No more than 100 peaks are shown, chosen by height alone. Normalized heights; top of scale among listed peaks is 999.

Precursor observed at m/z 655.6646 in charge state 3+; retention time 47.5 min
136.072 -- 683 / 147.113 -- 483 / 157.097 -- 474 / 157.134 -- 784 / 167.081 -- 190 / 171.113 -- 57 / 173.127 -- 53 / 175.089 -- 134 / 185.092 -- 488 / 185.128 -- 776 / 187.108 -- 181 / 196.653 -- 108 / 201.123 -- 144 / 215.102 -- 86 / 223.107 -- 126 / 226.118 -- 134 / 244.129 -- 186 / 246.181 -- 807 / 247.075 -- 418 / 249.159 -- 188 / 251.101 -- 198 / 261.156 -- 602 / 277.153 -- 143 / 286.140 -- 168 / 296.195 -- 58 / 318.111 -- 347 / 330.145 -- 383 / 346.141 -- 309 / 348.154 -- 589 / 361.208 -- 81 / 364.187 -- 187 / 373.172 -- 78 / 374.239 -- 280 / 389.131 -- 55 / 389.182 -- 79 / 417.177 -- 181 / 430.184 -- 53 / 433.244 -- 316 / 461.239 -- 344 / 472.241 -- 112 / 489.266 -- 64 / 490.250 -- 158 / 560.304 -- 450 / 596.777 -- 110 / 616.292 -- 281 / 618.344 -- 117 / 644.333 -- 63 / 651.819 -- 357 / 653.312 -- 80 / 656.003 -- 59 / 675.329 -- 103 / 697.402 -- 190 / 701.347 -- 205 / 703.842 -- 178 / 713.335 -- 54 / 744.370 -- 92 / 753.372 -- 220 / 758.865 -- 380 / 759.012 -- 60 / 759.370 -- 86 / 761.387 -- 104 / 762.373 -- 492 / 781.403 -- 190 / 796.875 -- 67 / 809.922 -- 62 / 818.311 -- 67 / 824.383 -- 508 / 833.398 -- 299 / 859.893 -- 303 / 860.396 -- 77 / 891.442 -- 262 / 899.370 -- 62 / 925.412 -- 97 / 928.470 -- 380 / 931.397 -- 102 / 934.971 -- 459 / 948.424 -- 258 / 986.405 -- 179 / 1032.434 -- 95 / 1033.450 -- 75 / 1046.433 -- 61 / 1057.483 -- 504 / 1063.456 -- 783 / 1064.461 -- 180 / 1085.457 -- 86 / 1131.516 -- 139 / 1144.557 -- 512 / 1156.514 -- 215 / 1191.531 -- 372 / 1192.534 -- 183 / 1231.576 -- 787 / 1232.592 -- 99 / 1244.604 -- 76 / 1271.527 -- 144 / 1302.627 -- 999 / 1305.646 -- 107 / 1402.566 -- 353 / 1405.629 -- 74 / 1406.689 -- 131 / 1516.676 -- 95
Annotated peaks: 147.113 y1, 261.156 y2, 374.239 y3, 489.266 y4, 675.329 y6, 833.398 y8, 948.424 y9, 1063.456 y10, 185.092 b2, 348.154 b3, 461.239 b4, 560.304 b5, 244.129 y2-NH3, 472.241 y4-NH3, 373.172 y7-NH3++, 931.397 y9-NH3, 1046.433 y10-NH3, 744.370 y14-NH3++, 167.081 b2-H2O, 330.145 b3-H2O, 157.097 a2, 433.244 a4, 364.187 internal-SYI, 389.131 internal-DDAS, 1064.461 y10 isotope
Match: PSYIVTLKDDASDADINK
Certainty: very strong
Precursor error: -1.0 ppm | Bond coverage: 12 of 17 | From protein: Protein-serine/threonine kinase (SMACR_01802, A0A8S9A082) | Measured neutral mass: 1963.972 Da | Order not fixed by the main ion series: P1-S2, T6-K8, A11-S12, D13-A14

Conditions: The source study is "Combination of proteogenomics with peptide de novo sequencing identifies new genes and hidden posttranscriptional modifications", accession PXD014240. Source species: Sordaria macrospora. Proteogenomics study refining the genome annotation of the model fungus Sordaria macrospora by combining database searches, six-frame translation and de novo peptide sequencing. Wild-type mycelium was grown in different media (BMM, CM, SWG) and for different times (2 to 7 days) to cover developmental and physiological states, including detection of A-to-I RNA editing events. Mycelium ground in liquid nitrogen, buffer extraction, ethanol precipitation, trypsin or GluC digestion; fractionated peptides on Ultimate 3000 nanoLC with Q Exactive HF, or unfractionated on Orbitrap Fusion Lumos for label-free quantification and PRM; PEAKS searches. Proteins were proteolysed with trypsin.